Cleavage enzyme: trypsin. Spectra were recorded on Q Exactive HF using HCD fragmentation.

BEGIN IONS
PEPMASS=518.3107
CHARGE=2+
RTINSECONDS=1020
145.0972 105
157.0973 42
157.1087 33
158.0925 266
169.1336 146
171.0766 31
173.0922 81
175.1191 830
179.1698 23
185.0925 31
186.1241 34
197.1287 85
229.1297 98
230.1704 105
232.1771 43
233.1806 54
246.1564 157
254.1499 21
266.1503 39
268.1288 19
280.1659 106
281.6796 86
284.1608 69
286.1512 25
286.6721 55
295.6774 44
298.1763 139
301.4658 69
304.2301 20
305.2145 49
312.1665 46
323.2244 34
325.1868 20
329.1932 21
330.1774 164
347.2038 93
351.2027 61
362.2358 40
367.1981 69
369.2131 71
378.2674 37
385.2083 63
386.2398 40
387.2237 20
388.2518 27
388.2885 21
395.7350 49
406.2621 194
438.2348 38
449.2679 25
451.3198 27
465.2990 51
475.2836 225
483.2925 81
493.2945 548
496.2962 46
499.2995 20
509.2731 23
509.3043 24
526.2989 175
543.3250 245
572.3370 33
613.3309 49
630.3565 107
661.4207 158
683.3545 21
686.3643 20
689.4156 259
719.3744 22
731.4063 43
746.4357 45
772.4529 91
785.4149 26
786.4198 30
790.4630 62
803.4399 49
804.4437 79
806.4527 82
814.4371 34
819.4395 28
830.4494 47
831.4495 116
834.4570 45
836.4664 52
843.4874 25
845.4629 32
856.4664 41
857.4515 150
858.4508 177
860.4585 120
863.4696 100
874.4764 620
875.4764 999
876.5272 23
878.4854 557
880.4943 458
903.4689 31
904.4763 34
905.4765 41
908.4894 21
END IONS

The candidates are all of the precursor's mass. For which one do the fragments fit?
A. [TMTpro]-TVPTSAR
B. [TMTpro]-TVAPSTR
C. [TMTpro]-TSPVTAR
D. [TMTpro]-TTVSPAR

Which one? C, [TMTpro]-TSPVTAR. Matching the b and y ions to the spectrum gives 6 for A, 4 for B, 9 for C and 5 for D.

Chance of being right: 99%
Ion assignments:
157.1087 y1-H2O
158.0925 y1-NH3
175.1191 y1
229.1297 y2-NH3
246.1564 y2
266.1503 int SPV-H2O
280.1659 int PVT-H2O
284.1608 int SPV
298.1763 int PVT
305.2145 tag ion
329.1932 y3-H2O
330.1774 y3-NH3
347.2038 y3
369.2131 int PVTA
378.2674 a1
385.2083 int SPVT
406.2621 b1
465.2990 a2
475.2836 b2-H2O
493.2945 b2
509.3043 precursor-H2O(2+)
526.2989 y5-NH3
543.3250 y5
572.3370 b3-H2O
613.3309 y6-NH3
630.3565 y6
661.4207 a4
689.4156 b4
772.4529 b5-H2O
790.4630 b5
843.4874 b6-H2O